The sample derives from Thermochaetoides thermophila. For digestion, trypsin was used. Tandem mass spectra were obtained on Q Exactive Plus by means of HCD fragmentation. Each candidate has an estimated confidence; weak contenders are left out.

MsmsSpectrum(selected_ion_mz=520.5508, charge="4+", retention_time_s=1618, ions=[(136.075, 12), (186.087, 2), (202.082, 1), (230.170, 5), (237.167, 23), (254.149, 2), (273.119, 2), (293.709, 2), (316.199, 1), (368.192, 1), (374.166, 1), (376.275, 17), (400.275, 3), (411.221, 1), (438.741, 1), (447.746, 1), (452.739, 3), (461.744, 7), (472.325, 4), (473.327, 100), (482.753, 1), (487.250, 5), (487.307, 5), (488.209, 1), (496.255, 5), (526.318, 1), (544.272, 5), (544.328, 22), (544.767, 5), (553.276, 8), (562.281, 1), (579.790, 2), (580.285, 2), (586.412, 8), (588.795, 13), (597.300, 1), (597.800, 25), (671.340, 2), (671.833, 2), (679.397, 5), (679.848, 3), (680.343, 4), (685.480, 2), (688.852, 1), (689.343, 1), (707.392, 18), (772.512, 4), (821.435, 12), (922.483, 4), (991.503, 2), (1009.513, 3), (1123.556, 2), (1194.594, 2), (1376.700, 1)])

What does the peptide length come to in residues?
Peptide length = 16 residues.

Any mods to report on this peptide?
Yep: a TMT 6/10/11-plex tag on the N-terminus and a TMT 6/10/11-plex tag on K16.

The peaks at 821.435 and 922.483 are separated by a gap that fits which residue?
The difference is 101.048, which corresponds to threonine (T), residue mass 101.048.

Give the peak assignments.
y1+ +K[TMT6plex]: 376.275
y2+ +P: 473.327
y2++: 237.167
y3+ +L: 586.412
y3++: 293.709
y4+ +V: 685.480
y5+ +S: 772.512
b2+ +[TMT6plex]-GL: 400.275
b3+ +S: 487.307
b4+ +G: 544.328
b5+ +Y: 707.392
b6+ +N: 821.435
b7+ +T: 922.483
b8+ +S: 1009.513
b9+ +N: 1123.556
b10+ +A: 1194.594
b4-H2O+: 526.318
b8-H2O+: 991.503
b12-H2O+: 1376.700
a5+: 679.397
NA internal: 186.087
SN internal: 202.082
SNA internal: 273.119
TSNA internal: 374.166
imm. Y: 136.075
cleaved tag: 230.170

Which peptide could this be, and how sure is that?
[TMT6plex]-GLSGYNTSNALSVLPK[TMT6plex] - firm, 99%

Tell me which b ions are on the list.
b2, b3, b4, b5, b6, b7, b8, b9 and b10.

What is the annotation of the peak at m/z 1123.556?
The peak at m/z 1123.556 is assigned to b9+, which represents the first 9 residues (GLSGYNTSN), charge 1+.

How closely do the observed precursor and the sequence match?
The calculated value is m/z 520.5517, and the resulting error is -1.8 ppm.

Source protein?
SGNH hydrolase-type esterase domain-containing protein (CTHT_0024070, G0S548, Chaetomium thermophilum), residues 46 to 61.